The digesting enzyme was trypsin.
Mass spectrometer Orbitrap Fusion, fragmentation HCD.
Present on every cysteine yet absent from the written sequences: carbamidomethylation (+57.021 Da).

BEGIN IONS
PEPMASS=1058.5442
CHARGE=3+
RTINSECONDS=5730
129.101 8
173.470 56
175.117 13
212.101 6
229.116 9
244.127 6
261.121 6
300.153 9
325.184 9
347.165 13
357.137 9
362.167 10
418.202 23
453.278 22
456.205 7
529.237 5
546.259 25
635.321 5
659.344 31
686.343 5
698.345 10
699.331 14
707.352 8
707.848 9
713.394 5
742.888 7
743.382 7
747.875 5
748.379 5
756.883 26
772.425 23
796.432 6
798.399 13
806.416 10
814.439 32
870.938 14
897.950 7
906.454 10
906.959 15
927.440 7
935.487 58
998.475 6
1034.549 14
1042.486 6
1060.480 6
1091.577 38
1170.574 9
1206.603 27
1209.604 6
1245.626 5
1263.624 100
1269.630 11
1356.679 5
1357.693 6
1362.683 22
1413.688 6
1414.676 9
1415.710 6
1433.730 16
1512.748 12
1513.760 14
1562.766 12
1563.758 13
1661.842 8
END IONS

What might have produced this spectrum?
KPNLPYTPGSDVSGVVEAVGDGVYLLQAGDR
Assignment confidence: very strong

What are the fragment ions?
y12 1263.624 | y8 935.487 | y10 1091.577 | b7 814.439 | y6 659.344 | y11 1206.603 | b15(2+) 756.883 | y5 546.259 | y7 772.425 | y4 418.202 | y13 1362.683 | b4 453.278 | y14 1433.730 | b18(2+) iso1 906.959 | b15 iso1 1513.760 | y9 1034.549 | b17(2+) 870.938 | y3 347.165 | y1 175.117 | y15 iso1 1563.758 | b15 1512.748 | y15 1562.766 | b12 1269.630 | b18(2+) 906.454 | b14-18(2+) 698.345 | internal-PYT 362.167 | b16(2+) 806.416 | internal-VEA 300.153 | internal-PGSD 357.137 | internal-VE 229.116 | b11 1170.574 | internal-PNL 325.184 | b14(2+) iso1 707.848 | b14(2+) 707.352 | y16 1661.842 | internal-PGSDV 456.205 | b18-17(2+) 897.950 | b14 1413.688 | internal-VSG 244.127 | b7-18 796.432 | y14-18 1415.710 | b13 iso1 1357.693 | internal-PN 212.101 | internal-PY 261.121 | b13 1356.679 | b6 713.394 | b15-18(2+) iso1 748.379 | b12(2+) 635.321 | internal-PNLPYT 686.343 | b15-18(2+) 747.875 | y5-17 529.237

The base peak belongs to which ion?
m/z 1263.624 = y12; the last 12 residues (GDGVYLLQAGDR), charge 1+.

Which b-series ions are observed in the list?
b4, b6, b7, b11, b12, b13, b14, b15, b16, b17 and b18.

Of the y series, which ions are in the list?
y1, y3, y4, y5, y6, y7, y8, y9, y10, y11, y12, y13, y14, y15 and y16.